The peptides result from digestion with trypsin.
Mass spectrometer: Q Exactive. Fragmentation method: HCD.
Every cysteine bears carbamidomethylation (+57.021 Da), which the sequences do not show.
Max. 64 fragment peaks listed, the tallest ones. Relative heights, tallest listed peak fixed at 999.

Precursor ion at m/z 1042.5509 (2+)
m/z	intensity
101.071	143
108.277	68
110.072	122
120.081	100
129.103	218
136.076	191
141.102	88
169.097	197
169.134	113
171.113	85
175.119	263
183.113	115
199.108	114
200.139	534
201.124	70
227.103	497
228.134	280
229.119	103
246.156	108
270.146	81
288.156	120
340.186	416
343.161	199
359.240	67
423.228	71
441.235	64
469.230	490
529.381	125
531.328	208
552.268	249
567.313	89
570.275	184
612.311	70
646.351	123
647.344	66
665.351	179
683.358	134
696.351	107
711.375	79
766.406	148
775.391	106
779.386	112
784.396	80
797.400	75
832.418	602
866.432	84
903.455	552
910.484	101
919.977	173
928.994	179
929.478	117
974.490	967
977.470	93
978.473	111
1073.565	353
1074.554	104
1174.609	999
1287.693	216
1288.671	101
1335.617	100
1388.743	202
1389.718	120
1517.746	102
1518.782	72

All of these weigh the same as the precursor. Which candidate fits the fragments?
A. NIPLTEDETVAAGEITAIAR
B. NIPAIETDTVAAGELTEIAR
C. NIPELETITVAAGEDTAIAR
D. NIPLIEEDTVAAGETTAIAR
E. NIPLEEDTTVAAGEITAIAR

Option C: NIPELETITVAAGEDTAIAR. The number of matched b and y ions is 6 for A, 5 for B, 19 for C, 6 for D and 9 for E.

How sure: almost certain, 99%
Labelled peaks: y1 = 175.119 | y2 = 246.156 | y3 = 359.240 | y5 = 531.328 | y6 = 646.351 | y7 = 775.391 | y8 = 832.418 | y9 = 903.455 | y10 = 974.490 | y11 = 1073.565 | y12 = 1174.609 | y13 = 1287.693 | y14 = 1388.743 | y18 2+ = 928.994 | b2 = 228.134 | b5 = 567.313 | b6 = 696.351 | b7 = 797.400 | b8 = 910.484 | y18-H2O 2+ = 919.977 | b7-H2O = 779.386 | a2 = 200.139 | int. VA = 171.113 | int. TV-H2O = 183.113 | int. PE-CO = 199.108 | int. TV = 201.124 | int. PE = 227.103 | int. IPE = 340.186 | int. PELE = 469.230 | int. PELET = 570.275 | int. PELETI = 683.358